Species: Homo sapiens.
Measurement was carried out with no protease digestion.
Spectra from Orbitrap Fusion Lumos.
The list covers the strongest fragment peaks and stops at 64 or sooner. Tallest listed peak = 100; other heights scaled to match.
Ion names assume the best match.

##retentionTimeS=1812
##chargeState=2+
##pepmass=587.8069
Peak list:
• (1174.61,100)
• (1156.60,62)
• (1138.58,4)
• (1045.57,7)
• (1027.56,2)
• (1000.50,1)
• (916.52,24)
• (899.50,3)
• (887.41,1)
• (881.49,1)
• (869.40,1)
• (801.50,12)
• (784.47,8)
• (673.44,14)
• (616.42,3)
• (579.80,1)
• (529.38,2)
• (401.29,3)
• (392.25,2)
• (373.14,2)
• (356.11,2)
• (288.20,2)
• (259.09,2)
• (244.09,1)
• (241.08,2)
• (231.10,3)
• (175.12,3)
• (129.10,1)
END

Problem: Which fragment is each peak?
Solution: y1 (175.12), a2 (231.10), b2-H2O (241.08), b2 (259.09), y2 (288.20), b3-H2O (356.11), EDQ internal (373.14), y7-H2O++ (392.25), y3 (401.29), y4 (529.38), y5 (616.42), y6 (673.44), y7-NH3 (784.47), y7 (801.50), b8-H2O (869.40), b8 (887.41), y8-NH3 (899.50), y8 (916.52), b9 (1000.50), y9-H2O (1027.56), y9 (1045.57), p (1174.61)

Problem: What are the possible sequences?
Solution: EEDQGSKLIR
Posterior probability: 0.99

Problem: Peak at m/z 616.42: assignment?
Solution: Identity of m/z 616.42: y5 - the last 5 residues (SKLIR), charge 1+.

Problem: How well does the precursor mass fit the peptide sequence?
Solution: The calculated m/z comes out at 587.8068, for an error of +0.2 ppm.

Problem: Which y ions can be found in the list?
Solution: y1, y2, y3, y4, y5, y6, y7, y8 and y9.

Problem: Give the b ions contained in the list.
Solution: b2, b8 and b9.